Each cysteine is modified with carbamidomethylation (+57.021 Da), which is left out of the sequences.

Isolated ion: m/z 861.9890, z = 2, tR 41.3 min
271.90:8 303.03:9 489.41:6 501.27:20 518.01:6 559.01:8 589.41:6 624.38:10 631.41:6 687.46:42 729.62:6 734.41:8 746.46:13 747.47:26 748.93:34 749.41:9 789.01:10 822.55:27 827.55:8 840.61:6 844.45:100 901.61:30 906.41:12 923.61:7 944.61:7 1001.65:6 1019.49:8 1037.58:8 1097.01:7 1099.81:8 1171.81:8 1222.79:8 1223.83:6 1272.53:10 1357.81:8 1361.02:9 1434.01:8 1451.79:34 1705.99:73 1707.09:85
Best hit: INHSTAVVTLGETKPR (confidence 0.90)
Calculated mass: 1721.9424 Da | Share of listed intensity explained: 31% | Bonds covered: 6 of 15 | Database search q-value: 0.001 | From protein: Indolepyruvate oxidoreductase subunit IorA (iorA2, A0A975BQ53) | Position in protein: 175-190 | Organism: Desulfonema magnum | Observed mass: 1721.963 Da
Labelled peaks: y4+ (501.27), b6+ (624.38), y6+ (687.46), b8+ (822.55), y8+ (901.61), b9-NH3+ (906.41), b9+ (923.61), b10-NH3+ (1019.49), y10+ (1099.81), b12+ (1222.79), b12+ M+1 (1223.83), b14-H2O+ (1434.01), b14+ (1451.79)

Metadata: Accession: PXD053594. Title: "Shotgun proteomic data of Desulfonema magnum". Sample from Desulfonema magnum str. Montpellier. The sample: material: cells; medium: succinate; extract: whole-cell lysate, in-solution tryptic digest (shotgun). Proteolysis: trypsin. Spectra from Bruker Daltonics amaZon series. Fragment masses are of low resolution, good to about 0.5 m/z.